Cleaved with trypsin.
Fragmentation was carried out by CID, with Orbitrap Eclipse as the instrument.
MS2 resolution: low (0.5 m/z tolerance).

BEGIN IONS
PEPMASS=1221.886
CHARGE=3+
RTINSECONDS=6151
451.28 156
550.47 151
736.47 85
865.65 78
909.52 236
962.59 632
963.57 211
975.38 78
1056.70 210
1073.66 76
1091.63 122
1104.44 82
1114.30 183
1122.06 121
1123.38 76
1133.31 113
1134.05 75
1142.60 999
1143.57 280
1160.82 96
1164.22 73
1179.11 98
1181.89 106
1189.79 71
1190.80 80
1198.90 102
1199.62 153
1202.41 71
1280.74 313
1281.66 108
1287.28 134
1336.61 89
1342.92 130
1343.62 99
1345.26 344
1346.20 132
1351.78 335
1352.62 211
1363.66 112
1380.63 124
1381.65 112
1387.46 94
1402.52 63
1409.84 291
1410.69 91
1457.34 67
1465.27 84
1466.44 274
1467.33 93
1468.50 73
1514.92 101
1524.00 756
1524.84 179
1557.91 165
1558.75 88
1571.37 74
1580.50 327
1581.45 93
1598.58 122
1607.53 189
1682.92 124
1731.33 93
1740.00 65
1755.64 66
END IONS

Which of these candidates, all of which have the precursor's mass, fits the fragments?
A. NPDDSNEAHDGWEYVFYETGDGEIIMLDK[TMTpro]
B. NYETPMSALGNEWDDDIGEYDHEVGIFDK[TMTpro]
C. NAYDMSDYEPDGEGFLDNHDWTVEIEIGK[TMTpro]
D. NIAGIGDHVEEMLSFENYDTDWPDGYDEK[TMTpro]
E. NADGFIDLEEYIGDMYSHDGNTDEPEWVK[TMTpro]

The answer is E, NADGFIDLEEYIGDMYSHDGNTDEPEWVK[TMTpro].

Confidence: firm
Assignments: 451.28 (y1), 550.47 (y2), 736.47 (y3), 865.65 (y4), 909.52 (y13++), 962.59 (y5), 963.57 (y5 M+1), 975.38 (b9), 1056.70 (y15++), 1073.66 (y6-H2O), 1091.63 (y6), 1104.44 (b10), 1114.30 (y16++), 1122.06 (b20++ or y26+++), 1142.60 (y17++), 1179.11 (b21++), 1198.90 (y18++), 1280.74 (y19++), 1287.28 (b23++), 1345.26 (y20++), 1351.78 (b24++), 1363.66 (b12-NH3), 1380.63 (b12), 1381.65 (b12 M+1), 1409.84 (y21++), 1457.34 (y22-H2O++), 1466.44 (y22++), 1514.92 (y23-H2O++), 1524.00 (y23++), 1557.91 (b27++), 1571.37 (y24-H2O++), 1580.50 (y24++), 1607.53 (b28++), 1740.00 (y27++)